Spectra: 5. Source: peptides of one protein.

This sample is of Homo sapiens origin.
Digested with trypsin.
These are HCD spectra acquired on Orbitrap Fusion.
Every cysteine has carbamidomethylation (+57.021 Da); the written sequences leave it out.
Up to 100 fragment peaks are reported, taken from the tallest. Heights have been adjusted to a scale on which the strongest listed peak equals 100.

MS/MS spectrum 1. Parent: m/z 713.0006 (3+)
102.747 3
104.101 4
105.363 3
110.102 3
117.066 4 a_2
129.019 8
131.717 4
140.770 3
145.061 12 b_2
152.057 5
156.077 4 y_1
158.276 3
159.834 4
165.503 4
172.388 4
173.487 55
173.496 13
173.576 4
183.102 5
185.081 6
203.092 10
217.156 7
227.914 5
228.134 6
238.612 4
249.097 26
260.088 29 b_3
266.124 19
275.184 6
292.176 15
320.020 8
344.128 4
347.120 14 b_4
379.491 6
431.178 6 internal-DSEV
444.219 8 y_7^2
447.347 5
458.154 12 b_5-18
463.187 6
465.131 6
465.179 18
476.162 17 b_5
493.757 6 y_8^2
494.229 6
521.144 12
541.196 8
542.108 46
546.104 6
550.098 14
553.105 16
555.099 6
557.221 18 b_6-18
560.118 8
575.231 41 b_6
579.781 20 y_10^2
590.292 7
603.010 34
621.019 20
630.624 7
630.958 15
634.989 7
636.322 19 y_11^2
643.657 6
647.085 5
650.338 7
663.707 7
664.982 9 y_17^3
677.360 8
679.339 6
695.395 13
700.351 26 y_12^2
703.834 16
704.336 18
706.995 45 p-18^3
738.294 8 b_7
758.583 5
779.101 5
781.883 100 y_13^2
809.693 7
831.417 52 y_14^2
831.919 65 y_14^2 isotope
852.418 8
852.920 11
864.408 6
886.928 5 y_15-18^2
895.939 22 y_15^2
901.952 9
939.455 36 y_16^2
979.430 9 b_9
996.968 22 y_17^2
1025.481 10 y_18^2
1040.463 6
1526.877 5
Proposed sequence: SGDSEVYQLGDVSQKTTWH
Probability: 99%

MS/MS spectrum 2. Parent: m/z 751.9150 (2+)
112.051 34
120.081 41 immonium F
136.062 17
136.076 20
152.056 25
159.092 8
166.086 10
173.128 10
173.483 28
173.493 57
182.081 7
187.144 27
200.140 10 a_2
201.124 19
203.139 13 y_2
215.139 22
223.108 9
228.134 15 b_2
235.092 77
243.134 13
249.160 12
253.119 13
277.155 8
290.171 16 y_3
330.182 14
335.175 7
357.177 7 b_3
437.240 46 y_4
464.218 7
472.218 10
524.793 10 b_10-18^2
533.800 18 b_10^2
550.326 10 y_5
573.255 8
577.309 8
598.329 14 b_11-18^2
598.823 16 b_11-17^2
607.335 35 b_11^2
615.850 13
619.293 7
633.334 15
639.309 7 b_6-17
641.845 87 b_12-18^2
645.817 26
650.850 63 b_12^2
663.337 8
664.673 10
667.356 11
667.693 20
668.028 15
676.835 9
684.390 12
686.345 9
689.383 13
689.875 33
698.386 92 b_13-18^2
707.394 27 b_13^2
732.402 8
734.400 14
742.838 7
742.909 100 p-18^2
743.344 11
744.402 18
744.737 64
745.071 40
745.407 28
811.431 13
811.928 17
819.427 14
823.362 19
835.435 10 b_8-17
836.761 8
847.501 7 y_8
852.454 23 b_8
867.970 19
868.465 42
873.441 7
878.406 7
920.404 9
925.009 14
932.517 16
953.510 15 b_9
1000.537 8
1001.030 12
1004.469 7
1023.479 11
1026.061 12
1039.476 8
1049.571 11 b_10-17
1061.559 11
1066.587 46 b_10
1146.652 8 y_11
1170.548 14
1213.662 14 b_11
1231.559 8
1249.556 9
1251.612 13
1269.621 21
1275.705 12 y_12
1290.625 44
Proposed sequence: QVEGKNPVTIFSLA
Probability: 99%

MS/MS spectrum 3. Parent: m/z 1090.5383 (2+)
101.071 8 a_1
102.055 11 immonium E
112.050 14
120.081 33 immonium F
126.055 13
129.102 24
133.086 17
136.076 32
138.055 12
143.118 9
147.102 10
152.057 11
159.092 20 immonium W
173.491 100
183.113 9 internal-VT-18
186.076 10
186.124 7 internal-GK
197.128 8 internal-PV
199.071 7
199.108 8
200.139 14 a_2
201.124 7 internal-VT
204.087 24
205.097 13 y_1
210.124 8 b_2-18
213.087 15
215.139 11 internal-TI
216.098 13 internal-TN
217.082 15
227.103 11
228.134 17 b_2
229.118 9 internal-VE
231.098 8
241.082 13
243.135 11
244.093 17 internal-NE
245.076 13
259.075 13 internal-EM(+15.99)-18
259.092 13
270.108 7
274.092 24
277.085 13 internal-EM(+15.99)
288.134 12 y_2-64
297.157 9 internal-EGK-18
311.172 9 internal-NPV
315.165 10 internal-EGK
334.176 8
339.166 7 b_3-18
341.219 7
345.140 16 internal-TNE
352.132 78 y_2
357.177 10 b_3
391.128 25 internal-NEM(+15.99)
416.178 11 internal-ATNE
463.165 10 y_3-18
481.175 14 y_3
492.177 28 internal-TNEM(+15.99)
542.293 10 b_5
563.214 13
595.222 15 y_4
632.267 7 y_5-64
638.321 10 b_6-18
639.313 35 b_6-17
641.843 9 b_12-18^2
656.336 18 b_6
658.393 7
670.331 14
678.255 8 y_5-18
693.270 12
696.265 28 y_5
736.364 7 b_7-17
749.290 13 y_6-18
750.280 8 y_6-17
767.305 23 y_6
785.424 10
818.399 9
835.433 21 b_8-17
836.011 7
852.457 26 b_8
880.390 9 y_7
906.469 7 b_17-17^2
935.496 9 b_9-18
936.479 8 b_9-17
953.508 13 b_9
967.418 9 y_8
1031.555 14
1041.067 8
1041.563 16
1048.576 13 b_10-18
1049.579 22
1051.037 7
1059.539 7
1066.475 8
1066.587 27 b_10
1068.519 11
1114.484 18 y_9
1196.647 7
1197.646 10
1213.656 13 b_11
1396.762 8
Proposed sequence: QVEGKNPVTIFSLATNEM(+15.99)W
Probability: 99%

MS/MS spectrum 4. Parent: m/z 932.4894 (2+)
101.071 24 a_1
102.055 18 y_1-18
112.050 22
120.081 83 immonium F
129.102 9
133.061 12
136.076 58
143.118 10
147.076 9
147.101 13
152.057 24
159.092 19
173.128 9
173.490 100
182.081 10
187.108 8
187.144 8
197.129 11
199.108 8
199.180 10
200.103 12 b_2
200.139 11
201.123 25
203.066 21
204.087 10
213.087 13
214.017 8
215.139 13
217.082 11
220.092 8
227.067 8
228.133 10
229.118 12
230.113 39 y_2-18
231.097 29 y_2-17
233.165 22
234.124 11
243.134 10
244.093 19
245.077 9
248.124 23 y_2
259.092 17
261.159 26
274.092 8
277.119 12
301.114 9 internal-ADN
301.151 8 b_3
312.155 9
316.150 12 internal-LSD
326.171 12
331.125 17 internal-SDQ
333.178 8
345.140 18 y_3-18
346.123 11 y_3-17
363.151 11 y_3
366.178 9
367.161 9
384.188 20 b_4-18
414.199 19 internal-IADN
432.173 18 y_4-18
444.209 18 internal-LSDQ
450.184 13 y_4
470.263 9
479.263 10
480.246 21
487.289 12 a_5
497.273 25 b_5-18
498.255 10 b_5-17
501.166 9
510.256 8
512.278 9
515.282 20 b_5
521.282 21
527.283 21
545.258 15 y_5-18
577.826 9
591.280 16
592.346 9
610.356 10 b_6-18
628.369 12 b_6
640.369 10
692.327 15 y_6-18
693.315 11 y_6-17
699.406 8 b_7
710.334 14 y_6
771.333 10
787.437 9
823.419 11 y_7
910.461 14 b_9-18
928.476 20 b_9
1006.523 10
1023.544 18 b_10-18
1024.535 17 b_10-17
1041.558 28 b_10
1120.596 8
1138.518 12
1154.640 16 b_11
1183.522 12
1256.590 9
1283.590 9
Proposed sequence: QATTIIADNIIFLSDQT
Probability: 99%

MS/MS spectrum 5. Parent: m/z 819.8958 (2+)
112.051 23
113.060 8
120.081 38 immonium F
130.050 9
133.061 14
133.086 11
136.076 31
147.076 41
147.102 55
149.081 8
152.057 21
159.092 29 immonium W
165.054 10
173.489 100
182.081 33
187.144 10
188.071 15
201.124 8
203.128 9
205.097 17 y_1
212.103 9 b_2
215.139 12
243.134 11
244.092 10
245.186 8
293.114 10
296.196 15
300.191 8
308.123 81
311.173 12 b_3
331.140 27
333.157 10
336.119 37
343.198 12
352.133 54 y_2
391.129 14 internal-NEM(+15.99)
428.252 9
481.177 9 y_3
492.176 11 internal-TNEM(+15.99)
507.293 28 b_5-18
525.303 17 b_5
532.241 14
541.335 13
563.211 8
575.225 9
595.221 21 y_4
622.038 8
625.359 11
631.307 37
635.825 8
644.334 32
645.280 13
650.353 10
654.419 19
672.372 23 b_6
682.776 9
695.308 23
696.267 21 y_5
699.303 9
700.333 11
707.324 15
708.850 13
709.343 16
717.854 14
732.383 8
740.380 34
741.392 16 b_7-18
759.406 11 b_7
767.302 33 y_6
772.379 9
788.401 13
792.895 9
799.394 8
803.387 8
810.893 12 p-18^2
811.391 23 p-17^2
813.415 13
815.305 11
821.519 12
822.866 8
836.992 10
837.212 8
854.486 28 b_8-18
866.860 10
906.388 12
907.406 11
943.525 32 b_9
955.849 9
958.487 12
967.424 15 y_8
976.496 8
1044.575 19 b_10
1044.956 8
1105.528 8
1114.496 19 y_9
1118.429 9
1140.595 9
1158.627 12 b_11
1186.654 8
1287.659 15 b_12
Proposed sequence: NPVTIFSLATNEM(+15.99)W
Probability: 99%

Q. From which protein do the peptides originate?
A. Single-stranded DNA-binding protein, mitochondrial (SSBP1, Q04837).

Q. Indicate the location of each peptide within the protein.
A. QVEGKNPVTIFSLA (47-60), QVEGKNPVTIFSLATNEMW (47-65), NPVTIFSLATNEMW (52-65), SGDSEVYQLGDVSQKTTWH (67-85), QATTIIADNIIFLSDQT (128-144).

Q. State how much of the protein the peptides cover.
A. Coverage 37% (55/148 residues).